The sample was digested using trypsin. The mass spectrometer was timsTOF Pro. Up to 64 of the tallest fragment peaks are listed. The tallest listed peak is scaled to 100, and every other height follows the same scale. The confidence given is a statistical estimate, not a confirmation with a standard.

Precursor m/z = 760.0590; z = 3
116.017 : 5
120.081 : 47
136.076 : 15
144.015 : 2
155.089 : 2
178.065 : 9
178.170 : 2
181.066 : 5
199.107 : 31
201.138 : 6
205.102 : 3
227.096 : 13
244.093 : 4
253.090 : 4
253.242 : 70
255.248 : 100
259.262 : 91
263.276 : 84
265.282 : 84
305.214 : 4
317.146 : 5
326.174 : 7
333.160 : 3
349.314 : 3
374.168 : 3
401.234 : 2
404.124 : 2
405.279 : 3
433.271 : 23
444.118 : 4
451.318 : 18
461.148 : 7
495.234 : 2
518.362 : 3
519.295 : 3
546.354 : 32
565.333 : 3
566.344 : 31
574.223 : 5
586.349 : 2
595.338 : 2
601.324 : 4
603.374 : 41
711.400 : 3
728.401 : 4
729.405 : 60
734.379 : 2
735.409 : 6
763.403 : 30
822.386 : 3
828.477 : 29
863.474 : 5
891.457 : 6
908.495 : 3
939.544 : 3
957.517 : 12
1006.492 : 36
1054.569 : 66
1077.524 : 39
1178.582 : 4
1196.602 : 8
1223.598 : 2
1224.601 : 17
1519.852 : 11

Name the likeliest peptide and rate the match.
(+304.21)-QLGC(+57.02)QDAFPEVYDK(+304.21)
P(correct): 99%

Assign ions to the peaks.
451.318 is y1, 566.344 is y2, 729.405 is y3, 828.477 is y4, 957.517 is y5, 1054.569 is y6, 601.324 is y7^2, 433.271 is b1, 546.354 is b2, 603.374 is b3, 763.403 is b4, 891.457 is b5, 1006.492 is b6, 1077.524 is b7, 1224.601 is b8, 711.400 is y3-H2O, 586.349 is b3-NH3, 405.279 is a1, 518.362 is a2, 735.409 is a4, 863.474 is a5, 1196.602 is a8, 244.093 is QD internal, 374.168 is FPE internal, 404.124 is C(+57.02)QD internal, 120.081 is imm F, 136.076 is imm Y, 305.214 is tag ion

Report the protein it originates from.
Delta(24)-sterol reductase (Dhcr24, A0A8C2N0T1), residues 496 to 509.

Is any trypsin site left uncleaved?
Zero.

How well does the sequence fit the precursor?
Calc. m/z 760.0605, error -2.0 ppm.

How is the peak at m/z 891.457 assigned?
m/z 891.457, ion b5, the first 5 residues (QLGCQ), charge 1+.